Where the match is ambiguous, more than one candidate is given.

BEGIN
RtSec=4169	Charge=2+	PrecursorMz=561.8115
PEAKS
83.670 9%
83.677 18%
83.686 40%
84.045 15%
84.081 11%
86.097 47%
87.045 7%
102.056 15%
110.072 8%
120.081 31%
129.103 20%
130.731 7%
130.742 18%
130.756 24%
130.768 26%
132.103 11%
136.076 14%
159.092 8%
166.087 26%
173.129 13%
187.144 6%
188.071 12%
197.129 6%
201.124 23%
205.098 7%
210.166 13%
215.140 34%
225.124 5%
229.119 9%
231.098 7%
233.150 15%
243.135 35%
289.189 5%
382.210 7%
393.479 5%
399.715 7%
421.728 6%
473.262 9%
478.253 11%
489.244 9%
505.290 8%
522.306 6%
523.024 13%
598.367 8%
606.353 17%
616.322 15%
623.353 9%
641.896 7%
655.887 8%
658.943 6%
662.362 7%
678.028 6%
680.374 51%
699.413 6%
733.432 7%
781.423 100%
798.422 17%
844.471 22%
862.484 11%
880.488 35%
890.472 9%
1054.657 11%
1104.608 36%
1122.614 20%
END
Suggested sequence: ELVTGTVRTF
Conf.: 0.99
Modifications: none; Formula: C50H83N13O16; Error: +0.3 ppm; Intensity explained: 47%; Bond coverage: 6 of 9; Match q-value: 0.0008; Protein's organism: Homo sapiens; Order taken from the database: E1-L2, V7-T9
Assignments: imm E-H2O 84.045, imm L/I 86.097, a1 102.056, imm F 120.081, y1 166.087, int. VT-CO 173.129, int. VT 201.124, a2 215.140, b2-H2O 225.124, b2 243.135, y7-H2O++ 382.210, y4 522.306, y5 623.353, y6-H2O 662.362, y6 680.374, y7 781.423, y8-H2O 862.484, y8 880.488, parent 1122.614

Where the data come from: Sample species: Homo sapiens. The study sought tumor-specific antigens for an anti-leukemia vaccine by deep profiling of MHC class I-presented peptides from primary acute myeloid leukemia samples of 19 patients. Immunopeptidomes were searched against personalized canonical proteomes derived from each patient's RNA sequencing. One patient sample was expanded as a xenograft tumor in immunodeficient mice. Experimental condition: material: xenograft tumor from NSG mouse; clinical group: acute myeloid leukemia; extract: MHC class I peptides. Take into account that no protease digestion was applied to these peptides. Recorded on Q Exactive HF.